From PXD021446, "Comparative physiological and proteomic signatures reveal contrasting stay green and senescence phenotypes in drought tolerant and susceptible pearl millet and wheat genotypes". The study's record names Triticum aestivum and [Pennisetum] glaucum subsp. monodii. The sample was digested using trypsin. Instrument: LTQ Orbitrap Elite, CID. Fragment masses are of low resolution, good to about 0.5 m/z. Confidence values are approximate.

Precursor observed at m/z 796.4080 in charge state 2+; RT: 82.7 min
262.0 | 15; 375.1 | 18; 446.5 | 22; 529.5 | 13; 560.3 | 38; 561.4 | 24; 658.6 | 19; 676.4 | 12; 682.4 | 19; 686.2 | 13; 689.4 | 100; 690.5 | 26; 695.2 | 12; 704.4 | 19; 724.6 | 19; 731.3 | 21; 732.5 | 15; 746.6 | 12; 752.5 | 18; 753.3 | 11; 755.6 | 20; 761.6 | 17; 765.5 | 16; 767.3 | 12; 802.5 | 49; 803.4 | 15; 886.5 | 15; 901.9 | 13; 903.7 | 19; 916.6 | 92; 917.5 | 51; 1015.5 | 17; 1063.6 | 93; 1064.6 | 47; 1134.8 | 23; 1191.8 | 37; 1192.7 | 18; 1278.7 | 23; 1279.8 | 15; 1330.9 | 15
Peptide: LAESGAFNLENAISR
Match probability: 99%
Alternatives: none in contention
Calculated mass: 1590.8002 Da
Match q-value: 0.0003
Peak assignments: 689.4 y6 | 1063.6 y9 | 916.6 y8 | 917.5 y8 13C | 802.5 y7 | 1064.6 y9 13C | 560.3 y5 | 1191.8 y11 | 690.5 y6 13C | 1278.7 y12 | 446.5 y4 | 903.7 b9 | 704.4 y13^2 | 1192.7 y11 13C | 1015.5 b10-17 | 803.4 y7 13C | 886.5 b9-17 | 1279.8 y12 13C | 529.5 b6 | 676.4 b7